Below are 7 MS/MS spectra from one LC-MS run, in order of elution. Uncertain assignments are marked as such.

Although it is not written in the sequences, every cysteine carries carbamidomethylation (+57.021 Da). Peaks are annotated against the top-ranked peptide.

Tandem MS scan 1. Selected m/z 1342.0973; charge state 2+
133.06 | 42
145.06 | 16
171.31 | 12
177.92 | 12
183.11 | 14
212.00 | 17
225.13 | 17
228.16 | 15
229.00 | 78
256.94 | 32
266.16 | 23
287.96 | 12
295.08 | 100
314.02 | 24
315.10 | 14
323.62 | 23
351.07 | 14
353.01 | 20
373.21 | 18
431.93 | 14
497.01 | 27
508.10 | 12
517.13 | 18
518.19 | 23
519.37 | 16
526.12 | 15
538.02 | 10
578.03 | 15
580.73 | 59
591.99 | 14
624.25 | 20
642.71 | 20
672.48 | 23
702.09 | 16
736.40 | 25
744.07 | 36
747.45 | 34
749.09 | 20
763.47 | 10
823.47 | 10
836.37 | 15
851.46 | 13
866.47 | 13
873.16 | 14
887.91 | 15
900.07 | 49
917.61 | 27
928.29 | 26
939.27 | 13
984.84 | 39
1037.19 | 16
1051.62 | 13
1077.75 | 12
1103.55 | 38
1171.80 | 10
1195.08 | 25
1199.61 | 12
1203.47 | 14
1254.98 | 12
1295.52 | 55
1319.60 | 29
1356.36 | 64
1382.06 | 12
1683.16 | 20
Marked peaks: no ion series assigned
Putative peptide: no peptide assigned

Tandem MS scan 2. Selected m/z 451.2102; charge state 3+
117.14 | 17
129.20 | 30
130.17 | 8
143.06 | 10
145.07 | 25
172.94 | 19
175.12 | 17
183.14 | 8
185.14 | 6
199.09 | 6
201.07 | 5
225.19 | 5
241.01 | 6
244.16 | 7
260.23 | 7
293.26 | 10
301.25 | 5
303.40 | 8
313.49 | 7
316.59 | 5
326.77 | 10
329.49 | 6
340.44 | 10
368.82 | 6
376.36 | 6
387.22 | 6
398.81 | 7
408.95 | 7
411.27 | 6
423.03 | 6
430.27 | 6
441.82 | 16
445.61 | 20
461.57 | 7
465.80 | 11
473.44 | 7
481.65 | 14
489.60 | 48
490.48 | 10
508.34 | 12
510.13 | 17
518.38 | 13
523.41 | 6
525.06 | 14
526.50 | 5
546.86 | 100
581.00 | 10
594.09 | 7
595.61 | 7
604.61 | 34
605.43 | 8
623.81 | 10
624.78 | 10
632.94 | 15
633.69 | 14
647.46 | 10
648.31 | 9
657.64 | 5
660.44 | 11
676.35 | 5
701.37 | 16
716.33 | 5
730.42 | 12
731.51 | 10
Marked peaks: 546.86 (y10++) | 489.60 (y8++) | 604.61 (y11++) | 145.07 (b2) | 117.14 (a2) | 175.12 (y1) | 632.94 (y12++) | 518.38 (y9++) | 647.46 (y5-NH3) | 260.23 (b3)
Putative peptide: SGDGGPGCVSFRR
Probability correct: 90%
Other candidates: none close
Order taken from the database: P6-R12

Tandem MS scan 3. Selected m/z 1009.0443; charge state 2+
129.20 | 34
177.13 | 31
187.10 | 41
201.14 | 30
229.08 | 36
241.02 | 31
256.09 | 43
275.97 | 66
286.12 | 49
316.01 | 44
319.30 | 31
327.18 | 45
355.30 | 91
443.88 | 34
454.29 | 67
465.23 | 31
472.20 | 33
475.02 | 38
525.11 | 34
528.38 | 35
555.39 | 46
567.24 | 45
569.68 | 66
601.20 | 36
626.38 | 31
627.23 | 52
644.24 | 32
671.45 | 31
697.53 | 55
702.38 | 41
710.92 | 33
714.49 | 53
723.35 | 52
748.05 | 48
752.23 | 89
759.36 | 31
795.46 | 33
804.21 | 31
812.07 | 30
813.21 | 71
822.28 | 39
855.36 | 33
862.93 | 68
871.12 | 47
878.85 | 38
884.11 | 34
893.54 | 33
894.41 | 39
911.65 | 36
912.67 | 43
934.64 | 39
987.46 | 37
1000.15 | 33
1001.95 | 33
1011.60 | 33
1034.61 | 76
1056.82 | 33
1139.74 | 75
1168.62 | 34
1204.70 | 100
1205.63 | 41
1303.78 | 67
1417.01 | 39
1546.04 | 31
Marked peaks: no ion series assigned
Putative peptide: no reliable match

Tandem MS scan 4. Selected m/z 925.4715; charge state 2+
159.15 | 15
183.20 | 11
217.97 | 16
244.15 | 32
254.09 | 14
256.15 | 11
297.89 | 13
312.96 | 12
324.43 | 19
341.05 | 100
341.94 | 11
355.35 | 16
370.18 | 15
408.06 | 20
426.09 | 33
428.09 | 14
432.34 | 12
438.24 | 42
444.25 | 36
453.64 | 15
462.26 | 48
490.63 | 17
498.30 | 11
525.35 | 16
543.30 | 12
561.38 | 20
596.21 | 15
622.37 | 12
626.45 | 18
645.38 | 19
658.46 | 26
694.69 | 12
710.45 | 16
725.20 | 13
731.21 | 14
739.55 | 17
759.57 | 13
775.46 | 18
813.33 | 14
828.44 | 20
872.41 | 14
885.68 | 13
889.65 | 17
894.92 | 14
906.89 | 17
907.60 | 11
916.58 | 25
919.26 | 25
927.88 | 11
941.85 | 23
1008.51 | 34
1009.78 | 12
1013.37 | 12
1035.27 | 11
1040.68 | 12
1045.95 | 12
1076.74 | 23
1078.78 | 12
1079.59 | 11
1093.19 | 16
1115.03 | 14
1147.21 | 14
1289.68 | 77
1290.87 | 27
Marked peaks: 341.05 (y3) | 1289.68 (y12) | 438.24 (y4) | 444.25 (b5-NH3) | 1008.51 (y9) | 244.15 (y2) | 1290.87 (y12 isotope) | 645.38 (y12++) | 159.15 (Imm-W) | 543.30 (b6-NH3)
Putative peptide: NSTSAVPLAPWGTEPPPK at M+1
Probability correct: 25%
Other candidates: QFVSVPGGFTAGDRAGQR (15%)

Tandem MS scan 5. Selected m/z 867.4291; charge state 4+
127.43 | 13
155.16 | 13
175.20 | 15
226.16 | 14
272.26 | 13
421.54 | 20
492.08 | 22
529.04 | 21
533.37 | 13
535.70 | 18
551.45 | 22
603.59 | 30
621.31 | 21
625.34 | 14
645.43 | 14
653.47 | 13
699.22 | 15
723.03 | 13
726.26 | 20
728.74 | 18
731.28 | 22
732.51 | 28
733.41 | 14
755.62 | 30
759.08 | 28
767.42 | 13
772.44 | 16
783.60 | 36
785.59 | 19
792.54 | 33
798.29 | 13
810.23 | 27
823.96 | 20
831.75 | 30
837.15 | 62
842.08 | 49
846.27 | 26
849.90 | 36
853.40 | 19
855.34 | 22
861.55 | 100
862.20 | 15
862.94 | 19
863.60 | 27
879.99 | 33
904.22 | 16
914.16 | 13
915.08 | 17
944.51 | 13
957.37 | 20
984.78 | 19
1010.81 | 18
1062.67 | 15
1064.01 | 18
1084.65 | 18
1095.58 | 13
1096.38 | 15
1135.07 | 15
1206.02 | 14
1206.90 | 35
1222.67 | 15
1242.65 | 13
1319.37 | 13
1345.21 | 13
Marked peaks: 837.15 (b24+++) | 603.59 (y5) | 831.75 (y7) | 732.51 (y6) | 810.23 (y15++) | 529.04 (y10++) | 175.20 (y1) | 1062.67 (b20++) | 733.41 (y6 isotope) | 914.16 (y17++) | 272.26 (y2)
Putative peptide: NTEKLNDLAAETGAVIHACDATDPGAVEALFPR
Probability correct: 50%
Other candidates: none close

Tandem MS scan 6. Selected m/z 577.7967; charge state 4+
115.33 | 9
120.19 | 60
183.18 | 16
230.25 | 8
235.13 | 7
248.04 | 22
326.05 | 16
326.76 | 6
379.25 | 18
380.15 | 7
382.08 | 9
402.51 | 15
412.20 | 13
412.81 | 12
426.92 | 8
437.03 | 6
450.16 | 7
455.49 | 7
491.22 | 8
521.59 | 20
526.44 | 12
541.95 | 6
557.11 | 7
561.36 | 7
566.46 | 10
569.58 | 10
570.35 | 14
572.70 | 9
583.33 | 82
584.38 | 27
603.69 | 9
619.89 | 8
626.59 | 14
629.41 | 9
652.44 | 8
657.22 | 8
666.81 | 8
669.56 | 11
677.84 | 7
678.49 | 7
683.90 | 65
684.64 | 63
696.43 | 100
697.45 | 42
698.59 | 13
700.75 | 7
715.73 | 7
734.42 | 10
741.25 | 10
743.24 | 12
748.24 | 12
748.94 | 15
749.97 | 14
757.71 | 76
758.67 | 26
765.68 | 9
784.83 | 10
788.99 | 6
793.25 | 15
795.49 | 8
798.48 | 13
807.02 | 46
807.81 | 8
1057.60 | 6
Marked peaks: no ion series assigned
Putative peptide: not identified

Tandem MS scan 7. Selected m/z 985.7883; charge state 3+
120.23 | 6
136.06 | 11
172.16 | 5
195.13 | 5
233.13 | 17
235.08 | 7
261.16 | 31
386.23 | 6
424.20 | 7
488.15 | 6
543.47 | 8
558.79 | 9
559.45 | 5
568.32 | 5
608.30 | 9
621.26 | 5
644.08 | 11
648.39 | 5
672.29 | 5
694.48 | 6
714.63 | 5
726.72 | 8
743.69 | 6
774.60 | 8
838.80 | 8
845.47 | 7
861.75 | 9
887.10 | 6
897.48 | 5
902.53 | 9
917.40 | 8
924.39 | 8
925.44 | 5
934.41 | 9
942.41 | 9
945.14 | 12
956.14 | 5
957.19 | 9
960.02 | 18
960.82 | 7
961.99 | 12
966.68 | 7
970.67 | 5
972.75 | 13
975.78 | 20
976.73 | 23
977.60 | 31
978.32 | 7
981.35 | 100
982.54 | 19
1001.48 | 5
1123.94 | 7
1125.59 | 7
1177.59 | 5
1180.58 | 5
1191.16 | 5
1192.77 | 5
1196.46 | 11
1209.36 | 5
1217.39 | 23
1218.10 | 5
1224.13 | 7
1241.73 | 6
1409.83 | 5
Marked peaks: no ion series assigned
Putative peptide: no confident match

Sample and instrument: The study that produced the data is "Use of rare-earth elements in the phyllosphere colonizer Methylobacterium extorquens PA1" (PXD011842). The sample derives from Methylorubrum extorquens PA1. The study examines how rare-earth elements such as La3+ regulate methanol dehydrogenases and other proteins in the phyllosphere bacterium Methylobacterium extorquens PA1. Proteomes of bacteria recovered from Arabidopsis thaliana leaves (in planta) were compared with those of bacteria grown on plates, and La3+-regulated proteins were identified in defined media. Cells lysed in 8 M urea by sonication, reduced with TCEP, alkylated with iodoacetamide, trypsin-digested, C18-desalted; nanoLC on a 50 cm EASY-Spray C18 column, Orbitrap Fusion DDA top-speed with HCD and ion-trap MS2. Digestion of the proteins employed trypsin. Fragmentation by HCD; spectra measured on Orbitrap Fusion. MS2 resolution: low (0.5 m/z tolerance).